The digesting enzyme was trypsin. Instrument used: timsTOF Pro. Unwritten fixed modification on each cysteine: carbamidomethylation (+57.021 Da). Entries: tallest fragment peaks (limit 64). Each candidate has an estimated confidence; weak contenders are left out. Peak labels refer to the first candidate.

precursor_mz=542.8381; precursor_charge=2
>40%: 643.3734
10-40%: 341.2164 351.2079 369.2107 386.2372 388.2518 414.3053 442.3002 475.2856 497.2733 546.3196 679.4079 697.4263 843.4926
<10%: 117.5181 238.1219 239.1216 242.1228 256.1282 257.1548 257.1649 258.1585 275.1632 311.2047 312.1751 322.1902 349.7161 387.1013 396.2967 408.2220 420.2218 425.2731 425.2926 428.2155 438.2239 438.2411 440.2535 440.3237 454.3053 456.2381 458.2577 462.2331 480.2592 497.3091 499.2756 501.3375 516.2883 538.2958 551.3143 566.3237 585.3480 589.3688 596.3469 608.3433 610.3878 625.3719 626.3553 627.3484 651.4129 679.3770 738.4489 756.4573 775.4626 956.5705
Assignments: 388.2518 = y3, 475.2856 = y4, 546.3196 = y5, 643.3734 = y6, 322.1902 = y6^2, 756.4573 = y7, 843.4926 = y8, 956.5705 = y9, 442.3002 = b4, 610.3878 = b6, 697.4263 = b7, 458.2577 = y4-NH3, 738.4489 = y7-H2O, 311.2047 = b3-H2O, 425.2731 = b4-NH3, 679.4079 = b7-H2O, 414.3053 = a4, 256.1282 = int(PAS), 369.2107 = int(SIPA)
Interpretation: KISIPASLQK [99%]
Modified residues: none; Intensity explained: 55%; Precursor neutral mass: 1083.662 Da; Order taken from the database: L8-K10